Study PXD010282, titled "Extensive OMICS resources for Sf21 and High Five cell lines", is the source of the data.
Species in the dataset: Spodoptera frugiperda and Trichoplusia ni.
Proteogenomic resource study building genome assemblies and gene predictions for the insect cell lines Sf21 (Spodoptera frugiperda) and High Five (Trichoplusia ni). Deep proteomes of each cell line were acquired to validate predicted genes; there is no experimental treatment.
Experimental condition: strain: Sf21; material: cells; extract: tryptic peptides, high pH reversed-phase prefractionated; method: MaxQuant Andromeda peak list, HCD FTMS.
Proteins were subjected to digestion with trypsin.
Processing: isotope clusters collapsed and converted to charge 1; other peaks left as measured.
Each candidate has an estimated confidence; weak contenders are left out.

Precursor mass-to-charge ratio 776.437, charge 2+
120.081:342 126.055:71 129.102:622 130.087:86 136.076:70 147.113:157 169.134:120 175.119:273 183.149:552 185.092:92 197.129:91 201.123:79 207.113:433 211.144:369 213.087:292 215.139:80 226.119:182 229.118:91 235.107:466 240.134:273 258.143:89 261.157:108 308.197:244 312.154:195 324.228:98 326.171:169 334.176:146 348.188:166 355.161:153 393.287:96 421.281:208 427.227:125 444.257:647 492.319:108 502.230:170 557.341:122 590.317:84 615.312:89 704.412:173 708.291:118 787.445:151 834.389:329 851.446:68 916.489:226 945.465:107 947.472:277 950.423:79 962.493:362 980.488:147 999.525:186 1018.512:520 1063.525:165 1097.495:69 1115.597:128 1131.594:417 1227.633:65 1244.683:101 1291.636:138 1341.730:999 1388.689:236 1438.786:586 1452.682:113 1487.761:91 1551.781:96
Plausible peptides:
  LPPILAINC(cam)GGATVR | 99%
PTMs: carbamidomethylation on C9; Calculated monoisotopic mass: 1550.8603 Da; Explained intensity: 38%; Neutral mass: 1550.859 Da; Stretches of unproven order: N8-V14
Assigned peaks:
| m/z | ion |
|---|---|
| 175.12 | y1 |
| 183.15 | a2 |
| 211.14 | b2 |
| 308.20 | b3 |
| 324.23 | PIL internal |
| 393.29 | a4 |
| 421.28 | b4 |
| 492.32 | PPILA internal |
| 834.39 | y8 |
| 947.47 | y9 |
| 1018.51 | y10 |
| 1131.59 | y11 |
| 1244.68 | y12 |
| 1341.73 | y13 |
| 1438.79 | y14 |